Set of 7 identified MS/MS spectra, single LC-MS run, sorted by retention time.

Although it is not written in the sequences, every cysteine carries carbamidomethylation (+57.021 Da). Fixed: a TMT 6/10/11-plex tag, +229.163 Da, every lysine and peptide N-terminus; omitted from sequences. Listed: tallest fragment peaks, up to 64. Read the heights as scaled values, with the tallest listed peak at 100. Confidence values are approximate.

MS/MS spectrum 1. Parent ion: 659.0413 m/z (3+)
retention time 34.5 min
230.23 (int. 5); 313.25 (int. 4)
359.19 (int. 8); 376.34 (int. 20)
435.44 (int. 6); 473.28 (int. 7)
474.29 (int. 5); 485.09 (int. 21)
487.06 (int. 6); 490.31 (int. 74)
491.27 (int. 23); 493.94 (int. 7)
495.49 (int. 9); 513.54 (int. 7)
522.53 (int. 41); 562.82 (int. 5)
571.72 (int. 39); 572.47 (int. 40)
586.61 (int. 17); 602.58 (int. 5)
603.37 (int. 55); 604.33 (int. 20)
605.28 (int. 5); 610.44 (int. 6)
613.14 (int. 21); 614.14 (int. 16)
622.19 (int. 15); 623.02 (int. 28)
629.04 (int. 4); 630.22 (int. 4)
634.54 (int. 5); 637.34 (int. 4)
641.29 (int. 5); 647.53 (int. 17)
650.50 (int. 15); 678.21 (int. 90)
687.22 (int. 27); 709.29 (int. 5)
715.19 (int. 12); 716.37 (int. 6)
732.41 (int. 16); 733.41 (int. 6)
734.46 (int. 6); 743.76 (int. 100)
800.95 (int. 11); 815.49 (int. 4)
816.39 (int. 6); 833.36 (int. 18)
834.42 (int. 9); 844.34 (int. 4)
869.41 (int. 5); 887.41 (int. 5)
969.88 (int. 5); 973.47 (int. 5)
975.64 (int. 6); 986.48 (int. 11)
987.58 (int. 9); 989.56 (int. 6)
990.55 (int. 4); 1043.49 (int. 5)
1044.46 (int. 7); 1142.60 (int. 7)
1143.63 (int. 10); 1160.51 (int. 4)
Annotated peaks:
y1 +K: 376.34
y2 +N: 490.31
y3 +I: 603.37
y4 +E: 732.41
y5 +T: 833.36
y7 +GV: 989.56
y7++: 495.49
b4: 630.22
b7 +LGS: 887.41
b8 +V: 986.48
b8++: 493.94
b9 +G: 1043.49
b9++: 522.53
b10 +V: 1142.60
b10++: 571.72
b11++ +T: 622.19
b12++ +E: 687.22
b13++ +I: 743.76
y2-NH3: 473.28
y5-H2O: 815.49
y5-NH3: 816.39
b7-H2O: 869.41
b10-H2O++: 562.82
y2 13C: 491.27
y3 13C: 604.33
y4 13C: 733.41
y5 13C: 834.42
b8 13C: 987.58
y7 13C: 990.55
Plausible peptides:
1) EPSSLGSVGVTEINK (prob. 0.99)

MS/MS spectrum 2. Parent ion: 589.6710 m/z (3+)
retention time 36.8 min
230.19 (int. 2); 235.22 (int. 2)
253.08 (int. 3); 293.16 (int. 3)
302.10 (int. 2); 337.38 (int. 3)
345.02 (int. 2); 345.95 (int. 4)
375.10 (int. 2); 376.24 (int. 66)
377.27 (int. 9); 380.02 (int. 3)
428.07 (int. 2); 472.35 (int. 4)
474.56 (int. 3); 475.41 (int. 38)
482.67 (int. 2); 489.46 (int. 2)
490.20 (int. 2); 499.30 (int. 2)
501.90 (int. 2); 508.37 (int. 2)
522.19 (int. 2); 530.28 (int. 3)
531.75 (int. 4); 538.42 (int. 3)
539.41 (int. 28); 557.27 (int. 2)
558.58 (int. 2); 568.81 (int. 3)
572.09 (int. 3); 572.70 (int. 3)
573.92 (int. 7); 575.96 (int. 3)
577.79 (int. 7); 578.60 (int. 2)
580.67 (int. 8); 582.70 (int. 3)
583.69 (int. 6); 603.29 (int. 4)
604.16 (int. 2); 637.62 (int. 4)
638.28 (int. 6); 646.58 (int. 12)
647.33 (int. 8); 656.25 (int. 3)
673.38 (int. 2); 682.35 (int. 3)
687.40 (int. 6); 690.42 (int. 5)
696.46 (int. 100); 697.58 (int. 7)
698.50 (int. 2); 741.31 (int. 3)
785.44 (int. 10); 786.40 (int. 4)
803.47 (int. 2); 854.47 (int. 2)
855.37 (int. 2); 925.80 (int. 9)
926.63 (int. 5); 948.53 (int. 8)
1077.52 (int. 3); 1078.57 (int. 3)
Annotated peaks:
y1 +K: 376.24
y2 +V: 475.41
y3 +Q: 603.29
y4 +S: 690.42
b2 +EI: 472.35
b5 +IAE: 785.44
b6 +Y: 948.53
b7 +E: 1077.52
b7++: 539.41
b9++ +SQ: 646.58
b10++ +V: 696.46
b7-H2O++: 530.28
b10-H2O++: 687.40
y1 13C: 377.27
y3 13C: 604.16
b5 13C: 786.40
Plausible peptides:
1) EIIAEYESQVK (prob. 0.99)

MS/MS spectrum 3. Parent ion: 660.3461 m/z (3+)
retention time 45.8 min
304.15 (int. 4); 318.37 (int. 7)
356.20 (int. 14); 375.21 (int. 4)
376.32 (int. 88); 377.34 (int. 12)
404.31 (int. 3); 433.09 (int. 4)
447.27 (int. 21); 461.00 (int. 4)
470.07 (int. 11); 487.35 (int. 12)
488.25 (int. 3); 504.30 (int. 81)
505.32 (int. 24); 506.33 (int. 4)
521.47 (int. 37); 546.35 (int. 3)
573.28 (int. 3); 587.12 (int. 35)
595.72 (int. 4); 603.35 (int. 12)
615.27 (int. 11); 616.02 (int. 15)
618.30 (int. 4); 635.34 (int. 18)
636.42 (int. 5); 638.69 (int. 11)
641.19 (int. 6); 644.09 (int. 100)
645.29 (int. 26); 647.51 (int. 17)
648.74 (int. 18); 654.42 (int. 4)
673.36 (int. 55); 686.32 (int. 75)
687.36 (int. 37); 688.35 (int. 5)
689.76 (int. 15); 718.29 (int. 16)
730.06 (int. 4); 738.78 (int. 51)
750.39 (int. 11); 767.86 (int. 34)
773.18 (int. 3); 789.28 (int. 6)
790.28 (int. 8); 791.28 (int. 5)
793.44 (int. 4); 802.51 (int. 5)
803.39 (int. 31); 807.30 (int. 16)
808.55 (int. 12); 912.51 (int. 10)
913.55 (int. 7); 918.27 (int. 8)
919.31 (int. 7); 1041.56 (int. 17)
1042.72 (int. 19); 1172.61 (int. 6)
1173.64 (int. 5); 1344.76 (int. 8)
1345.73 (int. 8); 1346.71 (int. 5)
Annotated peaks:
y1 +K: 376.32
y2 +Q: 504.30
y3 +M: 635.34
y3++: 318.37
y4 +D: 750.39
y5 +G: 807.30
y5++: 404.31
y6++ +M: 470.07
y9++ +PEE: 647.51
b3 +LET: 573.28
b4 +L: 686.32
b6 +PE: 912.51
b7 +E: 1041.56
b7++: 521.47
b8 +M: 1172.61
b8++: 587.12
b9++ +G: 615.27
b10 +D: 1344.76
b11++ +M: 738.78
b12++ +Q: 802.51
y2-NH3: 487.35
y3-NH3: 618.30
y5-NH3: 790.28
b12-H2O++: 793.44
prec-H2O+++: 654.42
y1 13C: 377.34
y2-NH3 13C: 488.25
y2 13C: 505.32
y3 13C: 636.42
b4 13C: 687.36
b6 13C: 913.55
b8 13C: 1173.64
b10 13C: 1345.73
Plausible peptides:
1) LETLPEEMGDMQK (prob. 0.99)

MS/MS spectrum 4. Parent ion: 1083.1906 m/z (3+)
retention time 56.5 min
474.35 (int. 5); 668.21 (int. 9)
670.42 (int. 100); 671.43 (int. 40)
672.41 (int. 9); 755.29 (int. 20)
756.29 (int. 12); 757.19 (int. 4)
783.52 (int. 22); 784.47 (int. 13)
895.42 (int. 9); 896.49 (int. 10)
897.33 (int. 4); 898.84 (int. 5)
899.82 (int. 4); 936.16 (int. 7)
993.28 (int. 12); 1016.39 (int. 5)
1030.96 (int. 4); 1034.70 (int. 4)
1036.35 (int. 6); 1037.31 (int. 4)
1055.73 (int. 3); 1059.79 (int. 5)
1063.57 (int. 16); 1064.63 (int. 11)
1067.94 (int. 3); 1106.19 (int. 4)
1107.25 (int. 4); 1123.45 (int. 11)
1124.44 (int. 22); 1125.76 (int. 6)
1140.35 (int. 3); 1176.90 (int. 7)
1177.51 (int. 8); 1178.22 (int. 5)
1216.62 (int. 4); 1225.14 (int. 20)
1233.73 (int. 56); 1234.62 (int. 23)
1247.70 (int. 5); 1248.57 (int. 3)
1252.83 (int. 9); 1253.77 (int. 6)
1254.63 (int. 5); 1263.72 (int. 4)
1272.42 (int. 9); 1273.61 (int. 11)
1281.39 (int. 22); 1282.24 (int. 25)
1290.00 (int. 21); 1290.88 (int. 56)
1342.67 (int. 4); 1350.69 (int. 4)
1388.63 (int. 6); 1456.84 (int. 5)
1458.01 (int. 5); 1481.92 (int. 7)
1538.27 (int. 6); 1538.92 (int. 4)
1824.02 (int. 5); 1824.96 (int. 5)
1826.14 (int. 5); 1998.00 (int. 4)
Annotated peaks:
y4: 474.35
y6 +PV: 670.42
y7 +L: 783.52
y8 +L: 896.49
y11 +NNQ: 1252.83
y24++: 1290.88
b3 +CYD: 668.21
b4 +S: 755.29
b7 +PPS: 1036.35
b8 +S: 1123.45
b21++: 1290.00
y6 13C: 671.43
b4 13C: 756.29
y7 13C: 784.47
y8 13C: 897.33
b7 13C: 1037.31
y11 13C: 1253.77
Plausible peptides:
1) CYDSPPSSPEMNNSSINNQLLPVDAIR (prob. 0.90)

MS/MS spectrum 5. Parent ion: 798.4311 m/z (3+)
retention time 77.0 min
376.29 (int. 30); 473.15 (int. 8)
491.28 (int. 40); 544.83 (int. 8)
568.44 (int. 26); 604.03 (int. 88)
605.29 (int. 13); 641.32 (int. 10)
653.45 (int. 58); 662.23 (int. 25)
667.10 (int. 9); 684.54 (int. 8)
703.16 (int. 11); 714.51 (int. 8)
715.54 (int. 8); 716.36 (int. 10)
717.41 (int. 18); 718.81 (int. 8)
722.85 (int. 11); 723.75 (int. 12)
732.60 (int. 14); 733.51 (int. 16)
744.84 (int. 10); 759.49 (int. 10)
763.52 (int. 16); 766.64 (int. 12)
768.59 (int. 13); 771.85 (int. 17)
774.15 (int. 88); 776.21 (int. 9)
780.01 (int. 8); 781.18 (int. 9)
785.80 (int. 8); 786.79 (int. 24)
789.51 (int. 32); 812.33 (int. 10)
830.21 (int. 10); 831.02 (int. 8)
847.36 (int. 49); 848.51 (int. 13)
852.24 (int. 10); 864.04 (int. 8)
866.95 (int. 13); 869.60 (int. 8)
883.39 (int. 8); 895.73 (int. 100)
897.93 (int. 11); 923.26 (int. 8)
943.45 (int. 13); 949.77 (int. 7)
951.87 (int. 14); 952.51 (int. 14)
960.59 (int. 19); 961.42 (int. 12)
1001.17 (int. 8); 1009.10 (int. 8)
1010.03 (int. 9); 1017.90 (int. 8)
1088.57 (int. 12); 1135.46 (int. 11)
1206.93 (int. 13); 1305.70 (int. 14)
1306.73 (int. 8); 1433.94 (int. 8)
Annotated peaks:
y1 +K: 376.29
y2 +D: 491.28
y4 +EL: 733.51
y5 +N: 847.36
y6 +I: 960.59
y7 +Q: 1088.57
y7++: 544.83
y13++: 866.95
y16++ +GVF: 1017.90
b4: 662.23
b5 +P: 759.49
b8 +DNF: 1135.46
b8++: 568.44
b9++ +A: 604.03
b10 +V: 1305.70
b10++: 653.45
b11 +Q: 1433.94
b11++: 717.41
b12++ +I: 774.15
b14++ +NE: 895.73
b15++ +L: 951.87
y2-H2O: 473.15
y4-NH3: 716.36
y5 13C: 848.51
y6 13C: 961.42
b10 13C: 1306.73
Plausible peptides:
1) EGVFPDNFAVQINELDK (prob. 0.99)

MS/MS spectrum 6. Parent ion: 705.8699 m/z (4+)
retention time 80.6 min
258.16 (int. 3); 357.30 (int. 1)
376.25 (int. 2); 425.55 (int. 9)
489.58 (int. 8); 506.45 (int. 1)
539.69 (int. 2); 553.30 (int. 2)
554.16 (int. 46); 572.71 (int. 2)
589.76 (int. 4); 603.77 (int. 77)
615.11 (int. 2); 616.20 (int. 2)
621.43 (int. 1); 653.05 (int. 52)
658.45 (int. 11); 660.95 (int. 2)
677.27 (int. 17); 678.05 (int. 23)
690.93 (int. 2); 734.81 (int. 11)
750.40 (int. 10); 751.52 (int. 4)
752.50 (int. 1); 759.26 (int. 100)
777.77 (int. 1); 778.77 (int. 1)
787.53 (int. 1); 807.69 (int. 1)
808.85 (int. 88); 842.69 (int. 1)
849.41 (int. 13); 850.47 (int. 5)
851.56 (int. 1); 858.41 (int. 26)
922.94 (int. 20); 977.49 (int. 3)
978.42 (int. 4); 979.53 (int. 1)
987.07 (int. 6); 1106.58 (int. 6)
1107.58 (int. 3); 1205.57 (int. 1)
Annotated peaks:
y11++: 603.77
y12++ +F: 677.27
y13++ +Y: 759.26
y14++ +V: 808.85
y15++ +V: 858.41
y16++ +E: 922.94
y17+++ +Q: 658.45
b4: 750.40
b5 +V: 849.41
b5++: 425.55
b6 +Q: 977.49
b6++: 489.58
b7 +E: 1106.58
b7++: 554.16
b9++ +VV: 653.05
b4 13C: 751.52
b5 13C: 850.47
b7 13C: 1107.58
Plausible peptides:
1) LYDEVQEVVYFPAVVHDNLGER (prob. 0.90)

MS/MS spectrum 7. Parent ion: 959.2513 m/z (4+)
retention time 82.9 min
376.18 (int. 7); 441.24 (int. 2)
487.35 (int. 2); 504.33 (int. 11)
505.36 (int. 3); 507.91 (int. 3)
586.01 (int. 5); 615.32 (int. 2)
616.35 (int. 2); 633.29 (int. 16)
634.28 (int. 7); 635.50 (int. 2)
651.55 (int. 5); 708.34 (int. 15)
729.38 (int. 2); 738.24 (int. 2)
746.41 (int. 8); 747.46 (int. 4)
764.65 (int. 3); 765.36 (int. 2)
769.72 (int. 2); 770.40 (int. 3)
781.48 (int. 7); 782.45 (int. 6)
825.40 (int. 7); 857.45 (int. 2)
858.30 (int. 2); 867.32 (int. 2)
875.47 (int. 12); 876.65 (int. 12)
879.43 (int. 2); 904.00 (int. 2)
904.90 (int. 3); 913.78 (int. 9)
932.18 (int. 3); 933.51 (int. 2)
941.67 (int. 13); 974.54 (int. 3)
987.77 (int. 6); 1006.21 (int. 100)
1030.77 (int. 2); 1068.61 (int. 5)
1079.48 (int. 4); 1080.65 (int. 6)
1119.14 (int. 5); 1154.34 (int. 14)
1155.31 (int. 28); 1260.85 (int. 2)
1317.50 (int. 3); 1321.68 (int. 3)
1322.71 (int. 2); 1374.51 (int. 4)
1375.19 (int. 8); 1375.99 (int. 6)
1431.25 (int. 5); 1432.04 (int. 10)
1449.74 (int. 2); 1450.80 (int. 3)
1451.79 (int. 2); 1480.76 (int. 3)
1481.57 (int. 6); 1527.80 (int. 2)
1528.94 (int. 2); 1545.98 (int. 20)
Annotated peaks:
y1 +K: 376.18
y2 +Q: 504.33
y3 +E: 633.29
y4 +I: 746.41
y5 +E: 875.47
y6 +V: 974.54
y11: 1527.80
b7++: 507.91
b11++: 708.34
b12++ +F: 781.48
b19++: 1154.34
y2-NH3: 487.35
y3-H2O: 615.32
y2 13C: 505.36
y3 13C: 634.28
y4 13C: 747.46
y11 13C: 1528.94
Plausible peptides:
1) AERDELAGVMIFSTMEPEAPDLDLVEIEQK (prob. 0.90)

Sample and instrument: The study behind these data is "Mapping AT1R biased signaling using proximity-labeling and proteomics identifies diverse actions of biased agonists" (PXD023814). The sample was prepared from Homo sapiens. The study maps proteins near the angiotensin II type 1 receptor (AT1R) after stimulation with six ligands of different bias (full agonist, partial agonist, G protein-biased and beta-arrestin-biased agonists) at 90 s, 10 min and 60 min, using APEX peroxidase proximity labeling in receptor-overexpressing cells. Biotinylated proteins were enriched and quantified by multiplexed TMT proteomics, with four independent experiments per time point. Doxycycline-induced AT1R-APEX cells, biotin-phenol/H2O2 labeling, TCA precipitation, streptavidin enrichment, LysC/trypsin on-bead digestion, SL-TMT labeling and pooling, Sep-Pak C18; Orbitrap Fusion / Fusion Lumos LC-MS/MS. Sample conditions: material: cells (streptavidin-enriched proximity-labeled proteins); genotype: doxycycline-inducible AT1R-APEX overexpression; extract: biotin-streptavidin enrichment; method: TMT multiplexed labeling, Orbitrap. Proteolysis: trypsin. Method used for fragmentation: CID. Fragment tolerance: 0.5 m/z.